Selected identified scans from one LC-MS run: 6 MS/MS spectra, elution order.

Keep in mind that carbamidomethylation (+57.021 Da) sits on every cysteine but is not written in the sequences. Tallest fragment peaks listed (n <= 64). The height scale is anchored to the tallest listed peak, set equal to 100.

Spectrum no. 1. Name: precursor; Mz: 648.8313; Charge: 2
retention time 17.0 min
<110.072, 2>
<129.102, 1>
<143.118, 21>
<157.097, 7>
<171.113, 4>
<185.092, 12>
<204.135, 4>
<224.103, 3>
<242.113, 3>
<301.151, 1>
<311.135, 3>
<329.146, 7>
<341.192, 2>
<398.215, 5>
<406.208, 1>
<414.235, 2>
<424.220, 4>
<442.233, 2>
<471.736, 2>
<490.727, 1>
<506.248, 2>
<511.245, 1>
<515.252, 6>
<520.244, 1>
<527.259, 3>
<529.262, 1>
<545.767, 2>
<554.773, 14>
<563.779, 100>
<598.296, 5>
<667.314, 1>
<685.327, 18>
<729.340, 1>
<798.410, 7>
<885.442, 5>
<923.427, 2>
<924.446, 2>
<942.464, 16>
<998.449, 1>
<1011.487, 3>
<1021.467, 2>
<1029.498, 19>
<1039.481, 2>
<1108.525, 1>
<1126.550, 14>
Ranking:
* GIPSGSISAEGHGK, 99%
Mods: none
Elemental formula: C54H89N17O20
Precursor error: +0.8 ppm
Identified fragments: y12²⁺ 563.779; a2 143.118; y11 1029.498; y7 685.327; y10 942.464; y12-H2O²⁺ 554.773; y12 1126.550; internal-PS 185.092; internal-PSGS 329.146; internal-PS-CO 157.097; y8 798.410; y11²⁺ 515.252; y6 598.296; y4 398.215; y9 885.442; y2 204.135; b2 171.113; internal-PSG 242.113; internal-PSG-H2O 224.103; y11-H2O 1011.487; y5 527.259; internal-PSGSI 442.233; y3 341.192; y10-H2O 924.446; y10²⁺ 471.736; y11-H2O²⁺ 506.248; immonium H 110.072; y7-H2O 667.314; y1-H2O 129.102; internal-PSGSIS 529.262

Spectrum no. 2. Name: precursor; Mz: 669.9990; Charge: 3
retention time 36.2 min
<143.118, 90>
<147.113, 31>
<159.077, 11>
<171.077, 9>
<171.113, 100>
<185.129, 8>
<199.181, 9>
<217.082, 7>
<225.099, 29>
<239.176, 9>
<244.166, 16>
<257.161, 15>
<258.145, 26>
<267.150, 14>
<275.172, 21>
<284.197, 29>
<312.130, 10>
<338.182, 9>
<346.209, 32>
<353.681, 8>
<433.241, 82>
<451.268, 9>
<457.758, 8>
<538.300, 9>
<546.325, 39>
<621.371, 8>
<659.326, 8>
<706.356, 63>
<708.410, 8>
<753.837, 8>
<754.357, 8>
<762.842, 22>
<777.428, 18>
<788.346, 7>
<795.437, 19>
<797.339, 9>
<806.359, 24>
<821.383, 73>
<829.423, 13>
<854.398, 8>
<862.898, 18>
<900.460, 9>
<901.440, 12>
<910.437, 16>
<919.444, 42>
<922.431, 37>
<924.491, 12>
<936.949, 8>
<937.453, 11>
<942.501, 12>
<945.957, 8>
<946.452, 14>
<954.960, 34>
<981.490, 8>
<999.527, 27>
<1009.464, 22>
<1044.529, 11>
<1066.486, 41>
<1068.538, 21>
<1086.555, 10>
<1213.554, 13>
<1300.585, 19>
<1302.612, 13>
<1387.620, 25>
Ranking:
* VALLSHSSFGSTDCLSAQK, 99%
Mods: only the fixed ones
Elemental formula: C85H138N24O30S
Precursor error: +1.0 ppm
Identified fragments: b2 171.113; a2 143.118; y4 433.241; y7 821.383; y6 706.356; y17²⁺ 919.444; y10 1066.486; y5 546.325; y8 922.431; y18²⁺ 954.960; y3 346.209; y1 147.113; b3 284.197; internal-SH 225.099; b10 999.527; y2-NH3 258.145; y13 1387.620; y15²⁺ 806.359; y9 1009.464; y14²⁺ 762.842; y2 275.172; b8 795.437; y12 1300.585; b8-H2O 777.428; y16²⁺ 862.898; y17-H2O²⁺ 910.437; y2-H2O 257.161; y18-NH3²⁺ 946.452; y11 1213.554; b9 942.501; b9-H2O 924.491; internal-SA 159.077; internal-SHS 312.130; b11 1086.555; internal-LLSH 451.268; internal-LSH 338.182; internal-AL 185.129; b6 621.371; b7 708.410; y18-H2O²⁺ 945.957; y14-H2O²⁺ 753.837; y6²⁺ 353.681; internal-TD 217.082

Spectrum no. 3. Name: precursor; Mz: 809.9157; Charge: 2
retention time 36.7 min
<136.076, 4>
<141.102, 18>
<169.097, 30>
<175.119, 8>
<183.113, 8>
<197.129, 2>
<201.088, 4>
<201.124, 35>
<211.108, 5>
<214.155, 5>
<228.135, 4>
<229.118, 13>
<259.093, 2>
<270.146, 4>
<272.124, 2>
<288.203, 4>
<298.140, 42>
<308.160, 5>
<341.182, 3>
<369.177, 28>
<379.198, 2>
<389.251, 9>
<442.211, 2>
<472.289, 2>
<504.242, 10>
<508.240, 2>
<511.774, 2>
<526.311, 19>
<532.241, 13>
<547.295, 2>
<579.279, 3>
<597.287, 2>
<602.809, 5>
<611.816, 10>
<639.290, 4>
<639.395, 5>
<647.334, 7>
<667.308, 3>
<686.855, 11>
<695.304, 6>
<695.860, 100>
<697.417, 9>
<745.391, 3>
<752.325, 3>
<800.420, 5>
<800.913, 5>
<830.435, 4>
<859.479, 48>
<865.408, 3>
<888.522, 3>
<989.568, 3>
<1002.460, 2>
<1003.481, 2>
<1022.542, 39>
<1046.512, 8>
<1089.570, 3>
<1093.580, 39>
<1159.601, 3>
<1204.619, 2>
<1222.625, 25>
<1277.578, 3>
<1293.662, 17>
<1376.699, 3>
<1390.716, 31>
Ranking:
* EVPAEAYYGIHTLR, 99%
Mods: none
Elemental formula: C74H111N19O22
Precursor error: +1.1 ppm
Identified fragments: y12²⁺ 695.860; y7 859.479; internal-PAE 298.140; y8 1022.542; y9 1093.580; a2 201.124; y12 1390.716; internal-PA 169.097; internal-PAEA 369.177; y10 1222.625; y4 526.311; internal-PA-CO 141.102; y11 1293.662; internal-PAEAY 532.241; b2 229.118; y12-H2O²⁺ 686.855; y10²⁺ 611.816; y3 389.251; y1 175.119; y11²⁺ 647.334; internal-PAEAYY 695.304; y5 639.395; parent-H2O²⁺ 800.913; y10-H2O²⁺ 602.809; b3-H2O 308.160; b2-H2O 211.108; immonium Y 136.076; internal-AE 201.088; y2 288.203; y13²⁺ 745.391; b6-H2O 579.279; y9²⁺ 547.295; internal-AEA 272.124; y8²⁺ 511.774; internal-VP 197.129; y10-H2O 1204.619; b4-H2O 379.198; b6 597.287; b5-H2O 508.240

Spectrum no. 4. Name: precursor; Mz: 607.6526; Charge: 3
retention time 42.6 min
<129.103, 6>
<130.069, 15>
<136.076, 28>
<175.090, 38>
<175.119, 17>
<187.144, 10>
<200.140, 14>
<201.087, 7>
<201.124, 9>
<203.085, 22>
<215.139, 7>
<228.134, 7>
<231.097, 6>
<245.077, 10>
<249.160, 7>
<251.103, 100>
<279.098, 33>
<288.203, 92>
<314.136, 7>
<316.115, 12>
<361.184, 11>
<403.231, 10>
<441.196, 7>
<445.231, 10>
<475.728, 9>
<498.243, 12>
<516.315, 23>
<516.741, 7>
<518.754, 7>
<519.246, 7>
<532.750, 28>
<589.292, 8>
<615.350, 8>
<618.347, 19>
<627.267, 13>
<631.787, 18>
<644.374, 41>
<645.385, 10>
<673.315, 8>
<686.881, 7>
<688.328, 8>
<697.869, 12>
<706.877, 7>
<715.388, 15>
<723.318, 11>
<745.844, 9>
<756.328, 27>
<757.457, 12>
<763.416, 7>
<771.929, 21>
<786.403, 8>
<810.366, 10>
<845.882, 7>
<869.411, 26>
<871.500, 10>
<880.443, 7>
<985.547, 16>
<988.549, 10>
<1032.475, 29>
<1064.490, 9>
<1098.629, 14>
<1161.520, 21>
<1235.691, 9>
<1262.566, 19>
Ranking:
* DYIGHHLNNLQLDLR, 99%
Mods: none
Elemental formula: C80H125N25O24
Precursor error: +1.7 ppm
Identified fragments: a2 251.103; y2 288.203; y5 644.374; b2 279.098; b9²⁺ 532.750; immonium Y 136.076; y4 516.315; y13²⁺ 771.929; y10²⁺ 618.347; y1 175.119; y8 985.547; y12²⁺ 715.388; y9 1098.629; internal-LN-CO 200.140; y6 757.457; b6 723.318; y7 871.500; y5 iso1 645.385; y3 403.231; internal-IGHH 445.231; b8²⁺ 475.728; b9 1064.490; y10 1235.691; b10²⁺ 589.292; y13-NH3²⁺ 763.416; internal-LN 228.134; y11²⁺ 686.881; y12-NH3²⁺ 706.877

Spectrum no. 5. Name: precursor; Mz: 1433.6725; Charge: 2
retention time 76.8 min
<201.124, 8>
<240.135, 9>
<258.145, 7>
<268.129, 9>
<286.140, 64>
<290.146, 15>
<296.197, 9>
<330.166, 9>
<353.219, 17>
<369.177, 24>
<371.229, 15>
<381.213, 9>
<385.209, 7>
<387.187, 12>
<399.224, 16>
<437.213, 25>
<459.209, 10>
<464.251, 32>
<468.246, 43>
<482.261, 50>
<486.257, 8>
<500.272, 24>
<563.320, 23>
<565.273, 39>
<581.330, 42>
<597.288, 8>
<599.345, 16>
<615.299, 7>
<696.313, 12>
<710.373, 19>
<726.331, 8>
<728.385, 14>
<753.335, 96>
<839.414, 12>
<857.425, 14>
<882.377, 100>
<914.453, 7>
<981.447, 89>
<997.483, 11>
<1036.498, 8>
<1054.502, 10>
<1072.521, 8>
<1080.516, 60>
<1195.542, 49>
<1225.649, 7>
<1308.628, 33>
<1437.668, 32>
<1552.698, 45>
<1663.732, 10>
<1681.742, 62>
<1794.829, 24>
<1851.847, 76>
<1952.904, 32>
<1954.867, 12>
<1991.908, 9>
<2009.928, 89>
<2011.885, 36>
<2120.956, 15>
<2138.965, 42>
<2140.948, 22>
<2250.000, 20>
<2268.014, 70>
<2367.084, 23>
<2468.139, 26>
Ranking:
* EGVITVEEGTGLEDELDVVEGMQFDR, 99%
Mods: none
Elemental formula: C121H192N30O48S
Precursor error: +2.7 ppm
Identified fragments: y7 882.377; y6 753.335; y8 981.447; y18 2009.928; y16 1851.847; y20 2268.014; b3 286.140; y14 1681.742; y9 1080.516; b5-H2O 482.261; y10 1195.542; y13 1552.698; y19 2138.965; b6-H2O 581.330; y4 565.273; y11 1308.628; y12 1437.668; y17 1952.904; y22 2468.139; y3 437.213; y15 1794.829; b5 500.272; y21 2367.084; y20-H2O 2250.000; b7-H2O 710.373; b4 399.224; b6 599.345; a4 371.229; y19-H2O 2120.956; y2 290.146; b7 728.385; b8 857.425; y5 696.313; b8-H2O 839.414; b10-H2O 997.483; b11-H2O 1054.502; y14-H2O 1663.732; internal-TVEE 459.209; y18-H2O 1991.908; b4-H2O 381.213; internal-TVE 330.166; b3-H2O 268.129; internal-TV 201.124; b11 1072.521; a3 258.145; b9 914.453; internal-VVEG 385.209

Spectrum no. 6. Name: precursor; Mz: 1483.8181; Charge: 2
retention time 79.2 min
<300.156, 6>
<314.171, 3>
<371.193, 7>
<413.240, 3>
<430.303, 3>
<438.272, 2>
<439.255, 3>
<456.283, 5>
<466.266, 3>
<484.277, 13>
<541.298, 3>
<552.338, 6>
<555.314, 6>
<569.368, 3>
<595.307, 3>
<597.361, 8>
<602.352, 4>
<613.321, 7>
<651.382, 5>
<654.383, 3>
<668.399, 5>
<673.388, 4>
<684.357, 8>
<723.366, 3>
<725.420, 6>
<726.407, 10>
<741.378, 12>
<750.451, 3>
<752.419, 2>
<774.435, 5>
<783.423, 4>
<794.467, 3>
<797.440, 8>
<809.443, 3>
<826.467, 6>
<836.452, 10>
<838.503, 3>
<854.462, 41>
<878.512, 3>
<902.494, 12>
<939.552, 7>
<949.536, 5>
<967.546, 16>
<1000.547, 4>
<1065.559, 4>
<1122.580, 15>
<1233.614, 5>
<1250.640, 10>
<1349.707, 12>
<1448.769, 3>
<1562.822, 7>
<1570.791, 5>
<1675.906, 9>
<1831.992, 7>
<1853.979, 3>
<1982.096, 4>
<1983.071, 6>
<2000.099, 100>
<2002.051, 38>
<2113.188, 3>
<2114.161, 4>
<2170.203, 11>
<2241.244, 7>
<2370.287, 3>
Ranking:
* LGELALEAGIPAGVLNVVQGYGATAGDALVK, 99%
Mods: none
Elemental formula: C133H220N34O42
Precursor error: +3.1 ppm
Identified fragments: y21 2000.099; b9 854.462; b10 967.546; y12 1122.580; b5 484.277; y10 902.494; y14 1349.707; y23 2170.203; b9-H2O 836.452; y13 1250.640; b7 726.407; y17 1675.906; b8 797.440; b6 597.361; y19 1831.992; internal-GELA 371.193; a10 939.552; y16 1562.822; y24 2241.244; b3 300.156; y21-NH3 1983.071; a9 826.467; y13-NH3 1233.614; y8 774.435; b10-H2O 949.536; a5 456.283; y21²⁺ 1000.547; y6 602.352; y11 1065.559; y7 673.388; y4 430.303; y15 1448.769; b4 413.240; b5-H2O 466.266; a6 569.368; y25 2370.287; internal-ELA 314.171; internal-PAGVL 438.272

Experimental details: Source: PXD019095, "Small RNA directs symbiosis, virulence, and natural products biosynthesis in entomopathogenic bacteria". The analysed material came from Photorhabdus laumondii. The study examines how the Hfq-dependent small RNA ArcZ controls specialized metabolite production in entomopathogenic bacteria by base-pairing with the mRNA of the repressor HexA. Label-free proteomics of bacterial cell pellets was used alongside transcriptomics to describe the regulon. The peptides come from proteins digested with trypsin. The measurements were made on Q Exactive.